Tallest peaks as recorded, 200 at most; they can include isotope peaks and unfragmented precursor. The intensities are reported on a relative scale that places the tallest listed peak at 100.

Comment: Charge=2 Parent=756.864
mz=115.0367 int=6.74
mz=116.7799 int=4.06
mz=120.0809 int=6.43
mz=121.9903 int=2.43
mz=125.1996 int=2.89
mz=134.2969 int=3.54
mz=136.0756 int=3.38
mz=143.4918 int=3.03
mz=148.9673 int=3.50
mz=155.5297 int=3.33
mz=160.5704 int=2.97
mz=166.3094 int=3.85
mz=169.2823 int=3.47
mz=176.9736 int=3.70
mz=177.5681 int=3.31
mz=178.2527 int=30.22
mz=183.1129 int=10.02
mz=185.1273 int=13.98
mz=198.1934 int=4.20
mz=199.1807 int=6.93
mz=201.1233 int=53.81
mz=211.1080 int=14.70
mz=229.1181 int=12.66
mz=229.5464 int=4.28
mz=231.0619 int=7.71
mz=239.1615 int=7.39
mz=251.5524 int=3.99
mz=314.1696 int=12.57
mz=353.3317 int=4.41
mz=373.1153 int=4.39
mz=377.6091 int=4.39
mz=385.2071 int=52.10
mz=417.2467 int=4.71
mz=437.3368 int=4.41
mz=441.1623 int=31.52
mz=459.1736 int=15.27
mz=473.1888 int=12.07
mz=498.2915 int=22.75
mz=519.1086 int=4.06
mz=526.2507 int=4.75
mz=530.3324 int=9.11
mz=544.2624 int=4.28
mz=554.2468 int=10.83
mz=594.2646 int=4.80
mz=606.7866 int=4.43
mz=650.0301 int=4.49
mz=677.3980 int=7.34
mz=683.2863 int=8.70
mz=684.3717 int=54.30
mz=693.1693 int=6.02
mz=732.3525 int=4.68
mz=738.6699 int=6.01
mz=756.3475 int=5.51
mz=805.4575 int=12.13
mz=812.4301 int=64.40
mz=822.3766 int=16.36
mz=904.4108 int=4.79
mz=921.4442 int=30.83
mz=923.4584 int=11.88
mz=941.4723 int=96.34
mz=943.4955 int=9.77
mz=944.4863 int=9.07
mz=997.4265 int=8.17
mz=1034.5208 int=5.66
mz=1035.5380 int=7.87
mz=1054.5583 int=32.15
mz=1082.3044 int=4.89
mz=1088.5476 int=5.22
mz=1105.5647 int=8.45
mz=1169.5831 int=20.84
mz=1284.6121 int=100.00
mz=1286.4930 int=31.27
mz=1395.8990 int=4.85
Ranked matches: {"EVDDLEQWIAER(+10.01)": "99%"}
Monoisotopic mass: 1511.7132 Da
Intensity explained: 64%
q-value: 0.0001
Taxon: Homo sapiens
Order not shown by the fragments: E1-V2
Explained peaks:
mz,ion
185.1273,y1
314.1696,y2
385.2071,y3
498.2915,y4
684.3717,y5
812.4301,y6
941.4723,y7
1054.5583,y8
1169.5831,y9
1284.6121,y10
229.1181,b2
459.1736,b4
923.4584,y7-H2O
211.1080,b2-H2O
441.1623,b4-H2O
554.2468,b5-H2O
683.2863,b6-H2O
997.4265,b8-H2O
201.1233,a2
231.0619,internal DD
473.1888,internal DDLE

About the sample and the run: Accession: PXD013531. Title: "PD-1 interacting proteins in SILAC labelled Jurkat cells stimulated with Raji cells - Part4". Taxonomy: Homo sapiens. Jurkat-PD-1-OST cells mixed with SILAC heavy (Lys8/Arg10) Raji cells plus SEE, lysed in n-dodecyl-β-maltoside, Strep-Tactin affinity purification, trypsin digestion; Orbitrap Fusion Lumos HCD data-dependent acquisition. Sample conditions: strain: Jurkat T cells with heavy-labelled Raji B cells; material: PD-1-OST affinity-purified complexes from cell lysate; extract: Strep-Tactin affinity purification. For digestion, trypsin was used. The instrument used was Orbitrap Fusion Lumos. Peaks come from MaxQuant's processed lists, in which most multiply charged fragments are given as 1+.